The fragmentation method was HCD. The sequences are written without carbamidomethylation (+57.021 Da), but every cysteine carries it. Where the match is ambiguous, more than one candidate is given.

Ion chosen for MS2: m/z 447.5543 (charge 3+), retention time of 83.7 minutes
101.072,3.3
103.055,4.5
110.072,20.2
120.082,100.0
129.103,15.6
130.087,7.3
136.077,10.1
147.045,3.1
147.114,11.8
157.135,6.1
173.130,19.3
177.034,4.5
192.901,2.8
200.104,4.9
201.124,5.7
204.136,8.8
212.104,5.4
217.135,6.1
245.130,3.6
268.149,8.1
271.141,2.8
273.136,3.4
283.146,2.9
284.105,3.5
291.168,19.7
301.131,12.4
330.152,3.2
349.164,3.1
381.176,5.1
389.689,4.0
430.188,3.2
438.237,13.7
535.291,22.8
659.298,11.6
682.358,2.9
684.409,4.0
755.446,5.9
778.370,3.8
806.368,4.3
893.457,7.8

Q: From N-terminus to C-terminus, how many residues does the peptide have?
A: 11 amino acid residues.

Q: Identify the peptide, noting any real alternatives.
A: FYHPNFPFSGK [99%]

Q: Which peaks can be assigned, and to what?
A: 110.072 [imm. H], 120.082 [imm. F], 129.103 [y1-H2O], 130.087 [y1-NH3], 136.077 [imm. Y], 147.114 [y1], 204.136 [y2], 212.104 [int PN], 217.135 [int FP-CO], 245.130 [int FP], 268.149 [y5++], 273.136 [int YH-CO], 283.146 [a2], 291.168 [y3], 301.131 [int YH], 330.152 [b5++], 349.164 [int HPN], 430.188 [b3-H2O], 438.237 [y4], 535.291 [y5], 659.298 [b5], 682.358 [y6], 778.370 [a6], 806.368 [b6], 893.457 [y8]

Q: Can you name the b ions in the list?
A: b5 and b6.